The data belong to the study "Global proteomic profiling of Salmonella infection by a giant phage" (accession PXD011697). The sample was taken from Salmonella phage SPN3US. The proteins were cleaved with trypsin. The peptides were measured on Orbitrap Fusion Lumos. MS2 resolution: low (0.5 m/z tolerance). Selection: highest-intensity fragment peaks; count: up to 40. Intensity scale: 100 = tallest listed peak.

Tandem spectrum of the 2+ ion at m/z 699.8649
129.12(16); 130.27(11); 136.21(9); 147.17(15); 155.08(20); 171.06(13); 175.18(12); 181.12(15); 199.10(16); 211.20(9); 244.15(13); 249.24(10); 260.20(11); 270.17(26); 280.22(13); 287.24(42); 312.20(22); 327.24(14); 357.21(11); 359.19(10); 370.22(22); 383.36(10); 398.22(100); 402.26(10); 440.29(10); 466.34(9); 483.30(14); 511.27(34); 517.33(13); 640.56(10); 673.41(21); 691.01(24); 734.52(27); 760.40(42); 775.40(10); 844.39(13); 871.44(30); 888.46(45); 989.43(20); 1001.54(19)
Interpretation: [+26.0157]-AGDQIQSGVDAAIK
Match confidence: 85%
Other candidates: something unlisted (15%)
Modifications: an acetaldehyde adduct on the N-terminus | Precursor error: +0.1 ppm | Intensity explained: 58% | Bond coverage: 10 of 13 | Measured neutral mass: 1397.715 Da | Residues the ladder does not order: A1-G2, G8-V9
What each peak is: y1-H2O = 129.12, y1 = 147.17, b2 = 155.08, y2 = 260.20, b3 = 270.17, a4 = 370.22, b4 = 398.22, y4 = 402.26, a5 = 483.30, b5 = 511.27, y5 = 517.33, y7 = 673.41, p-H2O(2+) = 691.01, y8 = 760.40, y9-NH3 = 871.44, y9 = 888.46, y10 = 1001.54